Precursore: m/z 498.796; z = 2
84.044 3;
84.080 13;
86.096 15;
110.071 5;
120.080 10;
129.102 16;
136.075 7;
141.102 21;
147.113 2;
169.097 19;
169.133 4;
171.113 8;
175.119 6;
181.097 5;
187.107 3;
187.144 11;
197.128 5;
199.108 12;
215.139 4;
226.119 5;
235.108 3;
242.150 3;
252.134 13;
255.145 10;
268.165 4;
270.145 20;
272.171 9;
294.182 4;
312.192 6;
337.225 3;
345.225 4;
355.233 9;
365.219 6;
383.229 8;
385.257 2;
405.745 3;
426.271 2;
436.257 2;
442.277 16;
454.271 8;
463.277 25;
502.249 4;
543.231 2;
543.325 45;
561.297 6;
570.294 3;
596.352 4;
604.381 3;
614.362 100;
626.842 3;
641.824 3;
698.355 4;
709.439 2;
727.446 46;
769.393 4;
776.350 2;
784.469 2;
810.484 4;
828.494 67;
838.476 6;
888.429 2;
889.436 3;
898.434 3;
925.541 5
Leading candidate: APTIATGIPR
Confidence: firm, 99%
Monoisotopic mass: 995.5764 Da
Explained intensity: 81%
From protein: Uncharacterized protein (TGME49_235380, S8EZW4)
Taxon: Toxoplasma gondii
Order taken from the database: none
Ions assigned:
mz,ion
86.096,L/I immonium
141.102,a2
169.097,b2
171.113,internal-GI
175.119,y1
181.097,internal-PT-H2O
187.144,internal-TI-CO
197.128,internal-TI-H2O
199.108,internal-PT
215.139,internal-TI
242.150,a3
252.134,b3-H2O
255.145,y2-NH3
268.165,internal-GIP
270.145,b3
272.171,y2
294.182,internal-PTI-H2O
312.192,internal-PTI
355.233,a4
365.219,b4-H2O
383.229,b4
385.257,y3
405.745,y8-H2O^2
426.271,a5
436.257,b5-H2O
442.277,y4
454.271,b5
463.277,y9^2
543.325,y5
596.352,y6-H2O
614.362,y6
709.439,y7-H2O
727.446,y7
810.484,y8-H2O
828.494,y8
925.541,y9

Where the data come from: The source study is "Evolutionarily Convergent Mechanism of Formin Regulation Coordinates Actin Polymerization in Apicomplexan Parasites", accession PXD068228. Sample from Toxoplasma gondii ME49. Sample conditions: strain: ME49; extract: in-gel tryptic digest. Digestion was done with trypsin. Instrument = Orbitrap Eclipse.